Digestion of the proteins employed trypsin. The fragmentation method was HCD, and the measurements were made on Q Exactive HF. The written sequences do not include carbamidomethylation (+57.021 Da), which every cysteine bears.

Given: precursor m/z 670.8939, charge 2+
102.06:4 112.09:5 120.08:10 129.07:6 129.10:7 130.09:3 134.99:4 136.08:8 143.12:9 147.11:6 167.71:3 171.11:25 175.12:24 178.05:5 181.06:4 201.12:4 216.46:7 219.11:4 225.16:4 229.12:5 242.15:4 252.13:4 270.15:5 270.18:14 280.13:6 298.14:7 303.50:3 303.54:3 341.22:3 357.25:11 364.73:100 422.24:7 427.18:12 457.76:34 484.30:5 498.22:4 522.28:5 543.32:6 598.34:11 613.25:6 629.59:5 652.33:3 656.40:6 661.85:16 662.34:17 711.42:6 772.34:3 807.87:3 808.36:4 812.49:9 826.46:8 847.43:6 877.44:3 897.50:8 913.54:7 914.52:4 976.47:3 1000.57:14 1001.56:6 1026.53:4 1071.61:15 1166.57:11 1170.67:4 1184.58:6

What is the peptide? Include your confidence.
VAVASTGVIGEPLK
Chance of being right: 0.99
Could also be: none close

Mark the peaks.
147.11 is y1; 357.25 is y3; 543.32 is y5; 656.40 is y6; 812.49 is y8; 913.54 is y9; 1000.57 is y10; 1071.61 is y11; 1170.67 is y12; 171.11 is b2; 270.18 is b3; 341.22 is b4; 129.10 is y1-H2O; 130.09 is y1-NH3; 143.12 is a2; 242.15 is internal AVA; 102.06 is imm. E

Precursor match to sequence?
The m/z calculates to 670.8928, so the error is +1.6 ppm.

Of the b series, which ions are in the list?
b2, b3 and b4.

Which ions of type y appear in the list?
y1, y3, y5, y6, y8, y9, y10, y11 and y12.